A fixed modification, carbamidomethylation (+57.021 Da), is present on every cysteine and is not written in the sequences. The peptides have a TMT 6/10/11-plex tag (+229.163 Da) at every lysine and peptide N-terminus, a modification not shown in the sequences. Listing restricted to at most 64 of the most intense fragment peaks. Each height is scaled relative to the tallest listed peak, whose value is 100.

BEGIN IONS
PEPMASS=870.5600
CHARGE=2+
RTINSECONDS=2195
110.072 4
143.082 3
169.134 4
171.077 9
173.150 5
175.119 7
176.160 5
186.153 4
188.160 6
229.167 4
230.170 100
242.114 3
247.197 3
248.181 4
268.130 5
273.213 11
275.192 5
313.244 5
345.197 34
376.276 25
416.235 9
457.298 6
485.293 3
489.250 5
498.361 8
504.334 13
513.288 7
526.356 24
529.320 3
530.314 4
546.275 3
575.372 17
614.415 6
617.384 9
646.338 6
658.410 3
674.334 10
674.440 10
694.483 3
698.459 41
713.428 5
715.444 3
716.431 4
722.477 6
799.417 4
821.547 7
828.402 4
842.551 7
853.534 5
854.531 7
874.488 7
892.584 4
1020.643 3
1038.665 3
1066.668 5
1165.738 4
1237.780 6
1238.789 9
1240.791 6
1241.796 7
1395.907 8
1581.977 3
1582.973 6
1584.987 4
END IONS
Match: DPAKPVVAQK
Conf.: 99%
Mods: only the fixed ones; Formula: C71[13C]12H141N16[15N]3O20; Error: +8.1 ppm; Explained intensity: 55%; Cleavages seen: 6 of 9; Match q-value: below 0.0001; From protein: CDGSH iron-sulfur domain-containing protein 3, mitochondrial (Cisd3, B1AR13); Protein positions: 45-54; Protein's organism: Mus musculus; Neutral mass: 1739.105 Da; Order not shown by the fragments: P2-A3, K4-V6
Peak assignments:
230.17	tag ion
698.46	y9++
345.20	b1
376.28	y1
526.36	internal PAK
575.37	y3
504.33	y2
674.44	y4
1395.91	y9
513.29	b3
821.55	internal PAKPVV
722.48	internal PAKPV
614.42	y7++
1066.67	b6
1165.74	b7
485.29	a3

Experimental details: Species of origin: Mus musculus. Sample details: material: skeletal muscle. Cleavage enzyme: trypsin. Mass spectrometer: Q Exactive HF.